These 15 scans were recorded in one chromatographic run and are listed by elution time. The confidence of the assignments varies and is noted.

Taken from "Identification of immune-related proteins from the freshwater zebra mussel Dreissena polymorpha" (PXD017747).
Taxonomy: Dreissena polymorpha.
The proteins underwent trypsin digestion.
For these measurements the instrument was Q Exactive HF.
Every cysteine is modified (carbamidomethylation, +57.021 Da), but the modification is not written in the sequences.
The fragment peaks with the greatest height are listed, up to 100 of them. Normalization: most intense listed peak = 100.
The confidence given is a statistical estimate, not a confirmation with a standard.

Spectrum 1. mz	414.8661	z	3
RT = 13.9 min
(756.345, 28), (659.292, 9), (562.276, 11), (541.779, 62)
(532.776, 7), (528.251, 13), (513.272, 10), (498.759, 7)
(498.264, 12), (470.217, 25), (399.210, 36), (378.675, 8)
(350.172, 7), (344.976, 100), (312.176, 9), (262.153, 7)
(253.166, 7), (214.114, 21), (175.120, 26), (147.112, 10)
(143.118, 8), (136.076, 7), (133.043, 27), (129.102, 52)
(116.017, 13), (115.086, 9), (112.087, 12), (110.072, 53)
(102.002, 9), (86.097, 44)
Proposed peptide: not identified

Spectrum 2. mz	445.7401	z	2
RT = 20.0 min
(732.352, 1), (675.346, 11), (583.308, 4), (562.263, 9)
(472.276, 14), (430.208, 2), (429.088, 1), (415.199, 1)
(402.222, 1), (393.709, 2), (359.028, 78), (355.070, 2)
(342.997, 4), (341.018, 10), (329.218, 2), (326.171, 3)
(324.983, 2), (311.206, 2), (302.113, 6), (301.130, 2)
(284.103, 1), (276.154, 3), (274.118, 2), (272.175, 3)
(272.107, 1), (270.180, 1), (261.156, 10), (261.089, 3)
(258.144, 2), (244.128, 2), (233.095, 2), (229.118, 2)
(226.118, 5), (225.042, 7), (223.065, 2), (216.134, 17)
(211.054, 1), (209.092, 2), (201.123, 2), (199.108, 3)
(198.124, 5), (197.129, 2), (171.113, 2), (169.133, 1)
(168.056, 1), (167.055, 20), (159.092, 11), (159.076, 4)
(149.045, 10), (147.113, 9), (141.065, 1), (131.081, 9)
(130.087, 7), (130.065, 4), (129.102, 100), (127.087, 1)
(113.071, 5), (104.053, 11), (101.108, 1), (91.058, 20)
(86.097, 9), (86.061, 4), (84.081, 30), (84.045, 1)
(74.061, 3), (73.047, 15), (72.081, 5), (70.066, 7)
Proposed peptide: SKIDWNK
P(correct): 80%
Assigned peaks: 147.113: y1 +K, 261.156: y2 +N, 562.263: y4 +DW, 675.346: y5 +I, 402.222: y6++ +K, 216.134: b2 +SK, 329.218: b3 +I, 129.102: y1-H2O, 130.087: y1-NH3, 244.128: y2-NH3, 430.208: y3-NH3, 393.709: y6-NH3++, 198.124: b2-H2O, 199.108: b2-NH3, 311.206: b3-H2O, 84.081: imm K-NH3, 86.097: imm L/I, 101.108: imm K, 159.092: imm W

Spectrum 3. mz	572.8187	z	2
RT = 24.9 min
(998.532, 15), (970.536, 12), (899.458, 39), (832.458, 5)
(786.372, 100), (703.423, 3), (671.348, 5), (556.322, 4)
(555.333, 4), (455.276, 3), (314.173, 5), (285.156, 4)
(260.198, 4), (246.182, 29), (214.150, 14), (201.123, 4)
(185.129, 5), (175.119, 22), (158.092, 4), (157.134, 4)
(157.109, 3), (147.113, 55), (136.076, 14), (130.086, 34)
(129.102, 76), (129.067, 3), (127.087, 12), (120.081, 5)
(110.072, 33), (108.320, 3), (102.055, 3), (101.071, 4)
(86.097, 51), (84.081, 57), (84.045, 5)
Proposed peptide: RAQVTDDIVK
P(correct): 95%
Monoisotopic mass: 1143.6248 Da | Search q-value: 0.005 | Protein: Tryptophan--tRNA ligase, cytoplasmic (DPMN_097311, A0A9D4R5M3) | Protein's organism: Dreissena polymorpha | Order not shown by the fragments: R1-V4
Assigned peaks: 147.113: y1 +K, 246.182: y2 +V, 455.276: b4, 556.322: b5 +T, 671.348: b6 +D, 786.372: b7 +D, 899.458: b8 +I, 998.532: b9 +V, 129.102: y1-H2O, 130.086: y1-NH3, 970.536: a9, 201.123: internal VT, 84.045: imm Q-NH3, 84.081: imm K-NH3, 86.097: imm L/I, 101.071: imm Q

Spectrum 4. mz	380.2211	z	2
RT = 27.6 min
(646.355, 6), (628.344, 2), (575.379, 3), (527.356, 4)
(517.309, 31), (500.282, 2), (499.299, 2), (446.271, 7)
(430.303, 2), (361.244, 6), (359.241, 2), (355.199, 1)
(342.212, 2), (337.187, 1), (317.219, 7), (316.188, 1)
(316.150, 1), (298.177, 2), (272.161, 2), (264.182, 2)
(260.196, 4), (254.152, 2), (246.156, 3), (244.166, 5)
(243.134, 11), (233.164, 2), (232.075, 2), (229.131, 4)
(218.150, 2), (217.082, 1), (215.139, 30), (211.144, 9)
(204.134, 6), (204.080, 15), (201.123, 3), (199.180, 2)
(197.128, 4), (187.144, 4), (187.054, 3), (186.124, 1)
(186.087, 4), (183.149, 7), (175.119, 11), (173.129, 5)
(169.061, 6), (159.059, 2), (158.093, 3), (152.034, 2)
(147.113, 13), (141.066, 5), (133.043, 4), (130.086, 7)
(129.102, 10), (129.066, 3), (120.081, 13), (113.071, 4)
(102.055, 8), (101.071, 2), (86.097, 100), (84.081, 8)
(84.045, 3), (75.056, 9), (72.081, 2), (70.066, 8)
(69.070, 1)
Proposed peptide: LEASLAR
P(correct): 98%
Monoisotopic mass: 758.4287 Da | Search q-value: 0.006 | Order not shown by the fragments: none
Assigned peaks: 175.119: y1 +R, 246.156: y2 +A, 359.241: y3 +L, 446.271: y4 +S, 517.309: y5 +A, 646.355: y6 +E, 243.134: b2 +LE, 158.093: y1-NH3, 229.131: y2-NH3, 342.212: y3-NH3, 499.299: y5-H2O, 500.282: y5-NH3, 628.344: y6-H2O, 215.139: a2, 173.129: internal SL-CO, 201.123: internal SL, 254.152: internal ASL-H2O, 272.161: internal ASL, 84.045: imm E-H2O, 86.097: imm L/I, 102.055: imm E

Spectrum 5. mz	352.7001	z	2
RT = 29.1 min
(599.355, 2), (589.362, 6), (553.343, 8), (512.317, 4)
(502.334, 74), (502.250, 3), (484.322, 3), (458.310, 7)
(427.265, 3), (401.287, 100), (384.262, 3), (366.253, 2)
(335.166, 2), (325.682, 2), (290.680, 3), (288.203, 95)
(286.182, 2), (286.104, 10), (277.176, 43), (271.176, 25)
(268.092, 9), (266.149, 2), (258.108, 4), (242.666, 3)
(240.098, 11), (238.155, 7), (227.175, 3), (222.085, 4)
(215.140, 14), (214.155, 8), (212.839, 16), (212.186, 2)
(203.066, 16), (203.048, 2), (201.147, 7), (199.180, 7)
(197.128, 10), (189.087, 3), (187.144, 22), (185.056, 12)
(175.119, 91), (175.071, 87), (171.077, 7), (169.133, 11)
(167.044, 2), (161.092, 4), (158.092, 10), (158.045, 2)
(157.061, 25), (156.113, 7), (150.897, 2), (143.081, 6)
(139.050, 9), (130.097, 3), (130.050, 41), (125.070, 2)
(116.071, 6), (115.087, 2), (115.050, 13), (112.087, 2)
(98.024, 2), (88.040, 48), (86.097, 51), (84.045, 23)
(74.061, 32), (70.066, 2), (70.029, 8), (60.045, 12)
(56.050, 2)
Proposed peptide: unknown

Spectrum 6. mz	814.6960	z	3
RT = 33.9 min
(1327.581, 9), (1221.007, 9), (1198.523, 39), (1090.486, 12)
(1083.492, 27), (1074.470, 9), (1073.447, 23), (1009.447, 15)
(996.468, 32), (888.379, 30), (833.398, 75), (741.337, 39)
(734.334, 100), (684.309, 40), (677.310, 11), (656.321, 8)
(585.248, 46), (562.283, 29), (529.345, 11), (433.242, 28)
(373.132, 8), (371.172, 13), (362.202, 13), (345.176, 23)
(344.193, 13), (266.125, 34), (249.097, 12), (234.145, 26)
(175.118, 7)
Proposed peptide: none found

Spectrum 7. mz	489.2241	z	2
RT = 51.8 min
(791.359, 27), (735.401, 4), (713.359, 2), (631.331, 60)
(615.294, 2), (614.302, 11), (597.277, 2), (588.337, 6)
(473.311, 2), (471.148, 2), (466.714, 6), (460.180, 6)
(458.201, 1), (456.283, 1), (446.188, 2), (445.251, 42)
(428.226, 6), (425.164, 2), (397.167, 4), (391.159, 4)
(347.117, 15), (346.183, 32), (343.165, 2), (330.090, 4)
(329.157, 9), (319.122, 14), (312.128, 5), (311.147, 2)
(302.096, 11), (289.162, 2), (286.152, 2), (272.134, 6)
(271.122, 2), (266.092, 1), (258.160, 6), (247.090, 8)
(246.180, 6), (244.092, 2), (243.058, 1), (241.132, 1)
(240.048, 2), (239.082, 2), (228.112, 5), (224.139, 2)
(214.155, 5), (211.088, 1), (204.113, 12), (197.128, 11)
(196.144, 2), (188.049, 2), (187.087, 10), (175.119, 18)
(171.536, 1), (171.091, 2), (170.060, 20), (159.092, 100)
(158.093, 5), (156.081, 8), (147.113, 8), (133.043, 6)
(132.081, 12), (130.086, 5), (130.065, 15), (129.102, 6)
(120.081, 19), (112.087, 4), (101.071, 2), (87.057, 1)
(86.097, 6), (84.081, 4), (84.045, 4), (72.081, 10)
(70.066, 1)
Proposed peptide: not identified

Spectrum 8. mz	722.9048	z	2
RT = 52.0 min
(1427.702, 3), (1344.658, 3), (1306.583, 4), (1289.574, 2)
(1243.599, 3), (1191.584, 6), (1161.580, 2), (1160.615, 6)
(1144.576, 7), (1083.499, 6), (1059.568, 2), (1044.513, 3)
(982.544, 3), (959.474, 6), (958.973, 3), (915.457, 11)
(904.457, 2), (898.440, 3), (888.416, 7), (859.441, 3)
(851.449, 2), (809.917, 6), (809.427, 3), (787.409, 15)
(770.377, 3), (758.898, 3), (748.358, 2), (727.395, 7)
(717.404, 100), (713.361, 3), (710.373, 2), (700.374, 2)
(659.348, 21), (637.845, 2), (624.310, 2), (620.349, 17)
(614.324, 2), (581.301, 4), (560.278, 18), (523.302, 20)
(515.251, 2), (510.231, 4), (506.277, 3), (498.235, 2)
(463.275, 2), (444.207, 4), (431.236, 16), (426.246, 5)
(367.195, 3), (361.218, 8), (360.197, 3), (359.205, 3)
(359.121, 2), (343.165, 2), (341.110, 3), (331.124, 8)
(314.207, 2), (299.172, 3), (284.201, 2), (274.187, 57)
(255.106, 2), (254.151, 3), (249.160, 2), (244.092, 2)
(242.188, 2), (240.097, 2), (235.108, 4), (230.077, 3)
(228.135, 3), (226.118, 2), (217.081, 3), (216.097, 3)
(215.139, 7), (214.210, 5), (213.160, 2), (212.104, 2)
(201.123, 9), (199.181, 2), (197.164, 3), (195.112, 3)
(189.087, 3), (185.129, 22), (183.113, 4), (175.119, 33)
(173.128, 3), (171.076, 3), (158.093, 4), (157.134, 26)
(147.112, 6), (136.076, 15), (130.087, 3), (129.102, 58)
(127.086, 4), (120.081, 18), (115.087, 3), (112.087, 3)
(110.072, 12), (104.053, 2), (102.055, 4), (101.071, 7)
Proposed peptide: no confident match
A peptide near this m/z would explain some peaks: KLENDMKDFEQQVEAANR/3 at m/z 722.35, with 175.119: y1, 242.188: b2, 360.197: y3, 431.236: y4, 560.278: y5, 659.348: y6, 787.409: y7, 1044.513: y9

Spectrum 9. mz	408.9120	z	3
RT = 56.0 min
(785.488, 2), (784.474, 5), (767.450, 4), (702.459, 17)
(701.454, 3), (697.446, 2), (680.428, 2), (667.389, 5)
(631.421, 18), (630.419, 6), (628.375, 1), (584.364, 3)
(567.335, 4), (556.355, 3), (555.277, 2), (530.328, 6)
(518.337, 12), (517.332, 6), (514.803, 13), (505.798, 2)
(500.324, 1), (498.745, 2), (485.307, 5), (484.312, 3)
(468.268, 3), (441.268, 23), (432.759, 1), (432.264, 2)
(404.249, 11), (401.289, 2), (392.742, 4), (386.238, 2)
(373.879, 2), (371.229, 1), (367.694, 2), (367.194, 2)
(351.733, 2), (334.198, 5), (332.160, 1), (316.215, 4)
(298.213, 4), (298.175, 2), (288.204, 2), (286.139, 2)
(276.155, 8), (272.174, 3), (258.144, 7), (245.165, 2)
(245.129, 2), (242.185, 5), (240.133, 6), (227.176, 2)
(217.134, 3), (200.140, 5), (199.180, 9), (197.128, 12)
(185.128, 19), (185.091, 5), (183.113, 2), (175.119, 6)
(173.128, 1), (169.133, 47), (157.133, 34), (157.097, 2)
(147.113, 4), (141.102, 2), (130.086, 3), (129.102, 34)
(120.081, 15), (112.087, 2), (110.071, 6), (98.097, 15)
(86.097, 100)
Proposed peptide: no peptide assigned

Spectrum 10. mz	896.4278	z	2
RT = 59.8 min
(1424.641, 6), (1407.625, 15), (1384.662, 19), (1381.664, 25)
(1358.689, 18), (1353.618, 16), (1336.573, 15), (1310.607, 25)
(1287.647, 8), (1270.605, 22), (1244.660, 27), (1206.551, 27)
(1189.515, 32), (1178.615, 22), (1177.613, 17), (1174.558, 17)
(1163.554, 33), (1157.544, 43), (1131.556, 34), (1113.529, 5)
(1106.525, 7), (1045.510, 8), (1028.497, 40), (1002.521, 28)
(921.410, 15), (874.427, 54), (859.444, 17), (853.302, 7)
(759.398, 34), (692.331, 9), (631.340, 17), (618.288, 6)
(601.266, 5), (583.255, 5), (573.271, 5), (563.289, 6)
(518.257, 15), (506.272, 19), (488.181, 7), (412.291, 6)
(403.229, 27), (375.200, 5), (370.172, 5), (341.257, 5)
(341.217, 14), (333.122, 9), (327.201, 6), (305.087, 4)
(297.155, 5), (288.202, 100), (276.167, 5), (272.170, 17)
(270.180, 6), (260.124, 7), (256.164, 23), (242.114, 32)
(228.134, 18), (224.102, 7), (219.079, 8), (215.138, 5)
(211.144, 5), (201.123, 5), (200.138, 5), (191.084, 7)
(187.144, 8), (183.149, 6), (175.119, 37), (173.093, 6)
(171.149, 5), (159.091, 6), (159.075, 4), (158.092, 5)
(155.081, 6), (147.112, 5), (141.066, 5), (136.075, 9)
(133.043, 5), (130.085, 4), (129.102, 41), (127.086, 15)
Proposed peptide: not identified

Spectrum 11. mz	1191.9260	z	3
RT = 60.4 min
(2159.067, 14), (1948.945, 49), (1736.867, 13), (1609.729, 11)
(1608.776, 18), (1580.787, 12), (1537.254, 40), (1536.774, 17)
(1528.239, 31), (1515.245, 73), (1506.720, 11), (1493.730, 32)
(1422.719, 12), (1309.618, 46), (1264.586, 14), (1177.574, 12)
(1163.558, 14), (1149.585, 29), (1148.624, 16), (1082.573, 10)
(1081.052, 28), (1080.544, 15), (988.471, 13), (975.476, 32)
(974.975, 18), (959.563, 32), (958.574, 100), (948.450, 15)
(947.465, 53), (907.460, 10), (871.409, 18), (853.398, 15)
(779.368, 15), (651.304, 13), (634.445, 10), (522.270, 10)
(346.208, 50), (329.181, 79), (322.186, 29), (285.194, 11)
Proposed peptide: unidentified

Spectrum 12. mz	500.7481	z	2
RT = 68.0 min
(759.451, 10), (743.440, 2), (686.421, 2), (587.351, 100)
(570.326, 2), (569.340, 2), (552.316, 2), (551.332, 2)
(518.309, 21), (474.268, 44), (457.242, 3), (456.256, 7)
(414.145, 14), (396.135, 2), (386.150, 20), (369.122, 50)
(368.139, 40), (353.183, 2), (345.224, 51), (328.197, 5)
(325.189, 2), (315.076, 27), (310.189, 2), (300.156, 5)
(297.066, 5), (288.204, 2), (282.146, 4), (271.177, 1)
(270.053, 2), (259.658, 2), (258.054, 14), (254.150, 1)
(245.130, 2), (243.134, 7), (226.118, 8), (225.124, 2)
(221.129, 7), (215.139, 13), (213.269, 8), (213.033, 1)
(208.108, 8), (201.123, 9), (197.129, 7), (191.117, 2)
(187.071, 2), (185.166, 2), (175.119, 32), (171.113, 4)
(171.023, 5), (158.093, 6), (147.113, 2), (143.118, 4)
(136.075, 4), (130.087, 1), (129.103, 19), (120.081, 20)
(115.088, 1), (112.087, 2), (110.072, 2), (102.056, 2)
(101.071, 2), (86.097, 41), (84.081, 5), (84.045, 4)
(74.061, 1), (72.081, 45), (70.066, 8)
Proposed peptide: unidentified

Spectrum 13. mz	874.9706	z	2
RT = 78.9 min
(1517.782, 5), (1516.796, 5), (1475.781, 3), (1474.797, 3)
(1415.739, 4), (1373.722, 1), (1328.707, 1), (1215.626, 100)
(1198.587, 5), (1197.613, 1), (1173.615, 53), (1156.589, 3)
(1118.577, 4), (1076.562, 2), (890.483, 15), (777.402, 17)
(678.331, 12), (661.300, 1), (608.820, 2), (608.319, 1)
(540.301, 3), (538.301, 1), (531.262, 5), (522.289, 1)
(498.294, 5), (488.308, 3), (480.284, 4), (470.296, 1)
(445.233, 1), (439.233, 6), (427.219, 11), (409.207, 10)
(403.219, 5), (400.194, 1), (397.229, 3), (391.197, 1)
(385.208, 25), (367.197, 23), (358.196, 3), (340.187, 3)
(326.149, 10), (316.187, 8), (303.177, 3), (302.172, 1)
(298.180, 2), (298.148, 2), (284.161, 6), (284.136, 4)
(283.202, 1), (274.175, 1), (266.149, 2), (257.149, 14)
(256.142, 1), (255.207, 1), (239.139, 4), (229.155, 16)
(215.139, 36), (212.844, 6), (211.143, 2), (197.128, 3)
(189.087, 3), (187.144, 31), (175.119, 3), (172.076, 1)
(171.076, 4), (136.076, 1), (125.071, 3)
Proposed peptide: unknown

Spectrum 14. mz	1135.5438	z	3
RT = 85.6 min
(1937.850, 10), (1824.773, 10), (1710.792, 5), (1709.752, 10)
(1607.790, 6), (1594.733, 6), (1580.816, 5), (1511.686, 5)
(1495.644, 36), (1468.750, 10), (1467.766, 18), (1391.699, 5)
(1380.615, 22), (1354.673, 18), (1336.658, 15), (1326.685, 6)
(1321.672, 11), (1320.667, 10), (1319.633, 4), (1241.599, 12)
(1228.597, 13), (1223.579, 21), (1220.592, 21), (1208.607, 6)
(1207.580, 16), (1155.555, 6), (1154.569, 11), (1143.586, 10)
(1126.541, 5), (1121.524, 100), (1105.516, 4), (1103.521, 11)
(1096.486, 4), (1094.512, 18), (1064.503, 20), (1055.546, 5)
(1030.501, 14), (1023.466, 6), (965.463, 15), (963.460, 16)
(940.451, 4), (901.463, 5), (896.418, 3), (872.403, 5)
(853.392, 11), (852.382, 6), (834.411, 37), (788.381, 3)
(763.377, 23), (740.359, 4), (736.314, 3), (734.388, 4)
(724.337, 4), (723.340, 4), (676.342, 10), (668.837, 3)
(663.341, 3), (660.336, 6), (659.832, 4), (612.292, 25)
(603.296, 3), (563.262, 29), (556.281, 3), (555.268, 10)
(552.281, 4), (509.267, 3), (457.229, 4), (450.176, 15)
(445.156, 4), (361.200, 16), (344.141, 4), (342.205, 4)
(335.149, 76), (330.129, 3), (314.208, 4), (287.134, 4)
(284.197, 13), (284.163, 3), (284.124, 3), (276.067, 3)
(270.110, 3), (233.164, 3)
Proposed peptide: no reliable match

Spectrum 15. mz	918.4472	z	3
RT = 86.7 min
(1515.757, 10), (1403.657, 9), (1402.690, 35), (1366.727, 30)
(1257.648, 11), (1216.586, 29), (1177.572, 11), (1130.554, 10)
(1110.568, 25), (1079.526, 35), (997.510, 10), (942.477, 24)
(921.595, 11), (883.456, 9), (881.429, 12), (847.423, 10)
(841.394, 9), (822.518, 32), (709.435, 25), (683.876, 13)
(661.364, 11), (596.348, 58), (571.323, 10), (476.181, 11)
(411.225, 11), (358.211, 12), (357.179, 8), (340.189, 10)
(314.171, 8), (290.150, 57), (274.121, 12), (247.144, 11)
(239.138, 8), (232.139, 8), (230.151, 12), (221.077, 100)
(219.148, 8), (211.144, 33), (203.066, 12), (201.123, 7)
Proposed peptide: TKPLEANEGGLFSGLSCLDSPLFVSD
P(correct): 90%
Monoisotopic mass: 2752.3266 Da | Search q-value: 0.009 | Protein: Glutathione synthetase (DPMN_140667, A0A9D4G854) | Protein's organism: Dreissena polymorpha | Order not shown by the fragments: T1-K2, P3-E8, S13-C17, L18-V24, S25-D26
Assigned peaks: 221.077: y2 +SD, 230.151: b2 +TK, 883.456: b8, 997.510: b10 +GG, 1110.568: b11 +L, 1257.648: b12 +F, 881.429: b17++, 203.066: y2-H2O, 314.171: internal LEA, 340.189: internal PLE, 357.179: internal EGGL, 358.211: internal PLF, 411.225: internal PLEA, 476.181: internal SCLD